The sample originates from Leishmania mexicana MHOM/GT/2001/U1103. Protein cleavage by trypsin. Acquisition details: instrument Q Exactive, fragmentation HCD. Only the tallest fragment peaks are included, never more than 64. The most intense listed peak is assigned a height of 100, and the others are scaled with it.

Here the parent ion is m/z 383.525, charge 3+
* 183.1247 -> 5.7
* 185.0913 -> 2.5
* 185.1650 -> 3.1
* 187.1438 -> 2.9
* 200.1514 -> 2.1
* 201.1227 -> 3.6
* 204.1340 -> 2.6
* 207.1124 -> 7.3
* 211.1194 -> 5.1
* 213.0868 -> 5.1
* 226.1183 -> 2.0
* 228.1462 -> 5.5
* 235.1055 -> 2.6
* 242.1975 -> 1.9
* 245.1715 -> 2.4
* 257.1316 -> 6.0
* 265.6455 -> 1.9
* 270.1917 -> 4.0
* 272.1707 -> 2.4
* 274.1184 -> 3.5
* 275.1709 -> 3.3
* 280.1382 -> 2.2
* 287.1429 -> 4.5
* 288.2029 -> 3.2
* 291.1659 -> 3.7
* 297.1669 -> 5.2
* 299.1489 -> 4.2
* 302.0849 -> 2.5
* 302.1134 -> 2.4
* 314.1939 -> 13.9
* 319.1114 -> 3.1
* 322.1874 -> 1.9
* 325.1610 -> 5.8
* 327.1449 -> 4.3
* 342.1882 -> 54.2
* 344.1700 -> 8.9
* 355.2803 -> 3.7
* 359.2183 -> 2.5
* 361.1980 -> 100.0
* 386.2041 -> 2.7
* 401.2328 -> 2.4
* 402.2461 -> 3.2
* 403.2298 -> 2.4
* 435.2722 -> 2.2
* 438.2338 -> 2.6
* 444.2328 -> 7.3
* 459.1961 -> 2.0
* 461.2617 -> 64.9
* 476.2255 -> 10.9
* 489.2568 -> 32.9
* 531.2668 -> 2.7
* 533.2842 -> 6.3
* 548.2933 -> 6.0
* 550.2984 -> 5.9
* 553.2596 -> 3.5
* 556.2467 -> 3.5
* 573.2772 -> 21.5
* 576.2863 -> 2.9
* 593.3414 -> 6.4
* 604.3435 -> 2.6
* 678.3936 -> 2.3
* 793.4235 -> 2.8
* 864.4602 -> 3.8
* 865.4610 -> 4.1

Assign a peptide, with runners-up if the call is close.
RANFSPDWR
Confidence in the match: 99%

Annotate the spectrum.
y_2 at 361.1980 | y_3 at 476.2255 | y_4 at 573.2772 | y_4^2 at 287.1429 | b_2 at 228.1462 | b_3 at 342.1882 | b_4 at 489.2568 | b_5 at 576.2863 | y_2-NH3 at 344.1700 | y_3-NH3 at 459.1961 | y_4-NH3 at 556.2467 | b_2-NH3 at 211.1194 | b_3-NH3 at 325.1610 | b_5-NH3^2 at 280.1382 | a_2 at 200.1514 | a_3 at 314.1939 | a_4 at 461.2617 | a_5 at 548.2933 | SP internal at 185.0913 | FS-CO internal at 207.1124 | PD internal at 213.0868 | FS internal at 235.1055 | DW-CO internal at 274.1184 | DW internal at 302.1134

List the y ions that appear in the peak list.
y2, y3 and y4.

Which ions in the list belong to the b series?
b2, b3, b4 and b5.